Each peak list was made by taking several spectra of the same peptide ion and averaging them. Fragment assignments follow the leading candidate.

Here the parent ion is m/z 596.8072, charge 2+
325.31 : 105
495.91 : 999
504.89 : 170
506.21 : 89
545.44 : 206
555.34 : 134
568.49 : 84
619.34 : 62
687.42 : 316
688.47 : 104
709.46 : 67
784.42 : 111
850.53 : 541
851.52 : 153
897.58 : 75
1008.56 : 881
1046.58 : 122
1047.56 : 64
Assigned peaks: 325.31 [b4-H2O+], 495.91 [y8-H2O++], 504.89 [y8++], 506.21 [b5+], 619.34 [b6-H2O+], 687.42 [y5+], 688.47 [y5+ isotope], 784.42 [b7+], 850.53 [y6+], 851.52 [y6+ isotope], 1008.56 [y8+], 1046.58 [b9+], 1047.56 [b9+ isotope]
Ranking:
  ALSAYMFYVK - almost certain, 99%
Modified residues: none
Formula: C58H85N11O14S

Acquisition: Organism of origin: Plasmodium falciparum. How were the ions fragmented? By CID. Fragment masses are of low resolution, good to about 0.5 m/z.